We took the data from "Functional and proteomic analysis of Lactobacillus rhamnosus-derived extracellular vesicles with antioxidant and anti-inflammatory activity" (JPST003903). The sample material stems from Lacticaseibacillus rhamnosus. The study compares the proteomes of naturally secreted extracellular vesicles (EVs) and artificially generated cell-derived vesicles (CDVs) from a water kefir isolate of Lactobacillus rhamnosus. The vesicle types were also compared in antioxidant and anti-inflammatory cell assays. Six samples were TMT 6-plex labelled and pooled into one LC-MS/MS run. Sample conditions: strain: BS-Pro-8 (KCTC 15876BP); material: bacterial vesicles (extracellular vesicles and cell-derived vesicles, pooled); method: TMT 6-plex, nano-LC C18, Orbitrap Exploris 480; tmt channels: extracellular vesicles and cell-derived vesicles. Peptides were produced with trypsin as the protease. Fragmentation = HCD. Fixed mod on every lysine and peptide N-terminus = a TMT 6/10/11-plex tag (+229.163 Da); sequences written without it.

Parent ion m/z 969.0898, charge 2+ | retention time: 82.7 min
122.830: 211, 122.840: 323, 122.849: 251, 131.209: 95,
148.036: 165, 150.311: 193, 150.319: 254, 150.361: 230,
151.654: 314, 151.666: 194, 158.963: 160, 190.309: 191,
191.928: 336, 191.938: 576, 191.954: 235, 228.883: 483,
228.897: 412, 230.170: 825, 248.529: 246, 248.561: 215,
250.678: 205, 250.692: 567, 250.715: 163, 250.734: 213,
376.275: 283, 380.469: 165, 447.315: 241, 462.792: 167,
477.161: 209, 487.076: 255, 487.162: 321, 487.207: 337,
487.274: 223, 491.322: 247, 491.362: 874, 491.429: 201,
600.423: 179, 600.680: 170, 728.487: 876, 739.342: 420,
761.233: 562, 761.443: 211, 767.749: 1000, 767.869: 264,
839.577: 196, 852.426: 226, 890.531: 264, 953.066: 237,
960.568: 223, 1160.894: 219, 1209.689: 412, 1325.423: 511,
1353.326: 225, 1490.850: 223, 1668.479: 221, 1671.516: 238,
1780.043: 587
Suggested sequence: YSGSDLKPAIAK
Assignment confidence: 90%
Mods: only the fixed ones
Mass error: +2.5 ppm
Precursor neutral mass: 1936.165 Da
Identified fragments: whole tag at 230.170, y1 at 376.275, y2 at 447.315, y5 at 728.487, b5 at 739.342, b6 at 852.426, parent-NH3++ at 960.568, b7 at 1209.689, b10 at 1490.850